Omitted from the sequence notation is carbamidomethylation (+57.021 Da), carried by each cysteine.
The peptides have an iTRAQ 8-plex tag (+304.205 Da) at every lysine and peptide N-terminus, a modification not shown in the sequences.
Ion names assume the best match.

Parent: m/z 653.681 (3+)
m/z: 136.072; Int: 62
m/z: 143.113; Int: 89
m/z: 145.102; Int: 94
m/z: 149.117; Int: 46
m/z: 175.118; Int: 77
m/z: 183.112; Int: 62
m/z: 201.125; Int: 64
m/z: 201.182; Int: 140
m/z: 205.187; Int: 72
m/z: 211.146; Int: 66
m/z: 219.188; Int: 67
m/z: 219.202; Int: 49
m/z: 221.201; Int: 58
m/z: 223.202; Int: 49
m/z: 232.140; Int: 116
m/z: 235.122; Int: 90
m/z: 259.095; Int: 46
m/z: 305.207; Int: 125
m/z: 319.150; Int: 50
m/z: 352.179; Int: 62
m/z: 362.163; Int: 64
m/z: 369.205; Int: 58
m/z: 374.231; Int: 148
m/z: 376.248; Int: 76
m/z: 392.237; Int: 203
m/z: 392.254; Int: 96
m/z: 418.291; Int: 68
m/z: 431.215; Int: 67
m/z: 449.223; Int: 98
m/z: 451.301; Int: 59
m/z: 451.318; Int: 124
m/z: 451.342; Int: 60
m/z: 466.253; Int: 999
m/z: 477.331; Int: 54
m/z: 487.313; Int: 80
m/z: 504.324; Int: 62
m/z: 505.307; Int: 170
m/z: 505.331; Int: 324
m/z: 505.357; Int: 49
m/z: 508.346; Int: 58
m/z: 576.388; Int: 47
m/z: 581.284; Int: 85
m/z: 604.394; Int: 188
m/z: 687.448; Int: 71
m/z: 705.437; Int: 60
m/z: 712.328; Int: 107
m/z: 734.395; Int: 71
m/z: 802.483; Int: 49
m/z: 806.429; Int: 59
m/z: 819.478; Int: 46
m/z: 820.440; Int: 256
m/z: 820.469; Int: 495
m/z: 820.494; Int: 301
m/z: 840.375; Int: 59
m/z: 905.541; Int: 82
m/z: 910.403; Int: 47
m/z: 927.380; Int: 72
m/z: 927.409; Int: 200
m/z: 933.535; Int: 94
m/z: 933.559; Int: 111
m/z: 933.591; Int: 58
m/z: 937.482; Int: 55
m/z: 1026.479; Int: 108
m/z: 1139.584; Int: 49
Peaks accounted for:
* 175.12 = y1
* 232.14 = y2
* 369.21 = y3
* 466.25 = y4
* 581.28 = y5
* 712.33 = y6
* 840.38 = y7
* 927.41 = y8
* 1026.48 = y9
* 1139.58 = y10
* 505.33 = b2
* 604.39 = b3
* 705.44 = b4
* 820.47 = b5
* 933.56 = b6
* 352.18 = y3-17
* 449.22 = y4-17
* 487.31 = b2-18
* 687.45 = b4-18
* 477.33 = a2
* 183.11 = internal VT-18
* 201.13 = internal VT
* 235.12 = internal PH
Plausible peptides:
* SIVTDLVSQMDPHGR: 0.99
Bond coverage: 13 of 14
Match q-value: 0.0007
Species: Felis catus
Measured neutral mass: 1958.021 Da

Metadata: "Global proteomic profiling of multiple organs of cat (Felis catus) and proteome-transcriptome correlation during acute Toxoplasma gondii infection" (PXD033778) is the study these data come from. The material is from Felis catus. Conditions of this sample: time: 7 days post-infection. Digested with trypsin. Measured on TripleTOF 5600.